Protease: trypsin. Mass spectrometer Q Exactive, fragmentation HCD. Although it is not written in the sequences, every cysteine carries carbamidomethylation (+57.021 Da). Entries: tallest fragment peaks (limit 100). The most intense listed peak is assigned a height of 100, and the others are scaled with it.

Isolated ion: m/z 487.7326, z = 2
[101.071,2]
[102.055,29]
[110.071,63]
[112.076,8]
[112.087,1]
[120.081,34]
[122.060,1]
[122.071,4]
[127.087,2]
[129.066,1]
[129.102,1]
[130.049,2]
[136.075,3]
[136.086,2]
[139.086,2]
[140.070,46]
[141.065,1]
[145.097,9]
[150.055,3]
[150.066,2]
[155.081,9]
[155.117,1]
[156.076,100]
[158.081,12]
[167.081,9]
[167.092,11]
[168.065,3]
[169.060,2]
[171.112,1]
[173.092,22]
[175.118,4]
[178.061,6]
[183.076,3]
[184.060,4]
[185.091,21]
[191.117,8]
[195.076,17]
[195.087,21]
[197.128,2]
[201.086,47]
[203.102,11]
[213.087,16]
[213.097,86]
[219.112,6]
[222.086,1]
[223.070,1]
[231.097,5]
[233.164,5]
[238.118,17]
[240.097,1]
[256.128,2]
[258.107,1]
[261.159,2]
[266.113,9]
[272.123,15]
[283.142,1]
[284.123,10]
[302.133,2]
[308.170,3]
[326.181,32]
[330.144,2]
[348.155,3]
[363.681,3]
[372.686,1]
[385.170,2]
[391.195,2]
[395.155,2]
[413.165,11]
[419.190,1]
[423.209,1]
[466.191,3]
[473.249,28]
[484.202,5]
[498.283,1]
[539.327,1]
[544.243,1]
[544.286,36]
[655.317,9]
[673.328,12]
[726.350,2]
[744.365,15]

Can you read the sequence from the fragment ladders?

In neutral form, the 2+ precursor at m/z 487.7326 has a mass of 973.451 Da.

y series | from C-terminus | start H2O + H+ (19.018):
y1 156.076: +137.058 = H
y2 213.097: +57.021 = G
y3 326.181: +113.084 = L/I
y4 473.249: +147.068 = F
y5 544.286: +71.037 = A
y6 673.328: +129.042 = E
y7 744.365: +71.037 = A
From: last y ion; to: whole peptide (MH+); difference: 230.09 = possibly E + T, or M + V (order not shown)

The b series goes from the N-terminus, and its starting value is a proton (1.007):
b2 231.097: +230.090 = possibly E + T, or M + V (order not shown)
b3 302.133: +71.036 = A

Putting the steps together: [gap 230.090]AEAFLGH. This is not a full sequence. Each L may be isoleucine.

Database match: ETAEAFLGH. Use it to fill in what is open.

230.090: ET, 230.090 by calculation
Calculated mass 973.451 Da; observed 973.451 Da.

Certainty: near certain
Peak labels: 156.08 (y1+); 213.10 (y2+); 110.07 (imm H); 201.09 (int(AE)); 544.29 (y5+); 120.08 (imm F); 326.18 (y3+); 102.06 (a1+); 473.25 (y4+); 173.09 (int(TA)); 195.09 (y2-H2O+); 213.09 (b2-H2O+); 272.12 (int(AEA)); 744.37 (y7+); 673.33 (y6+); 413.17 (b4-H2O+); 203.10 (a2+); 284.12 (b3-H2O+); 155.08 (int(TA-H2O)); 655.32 (y6-H2O+); 145.10 (int(TA-CO)); 191.12 (int(AF-CO)); 219.11 (int(AF)); 231.10 (b2+); 484.20 (b5-H2O+); 233.16 (int(FL-CO)); 183.08 (int(AE-H2O)); 348.16 (int(EAF)); 363.68 (y7-H2O++); 308.17 (y3-H2O+); 261.16 (int(FL)); 302.13 (b3+); 726.35 (y7-H2O+); 330.14 (int(EAF-H2O)); 372.69 (y7++); 423.21 (y8++); 419.19 (int(AEAF)); 171.11 (int(LG))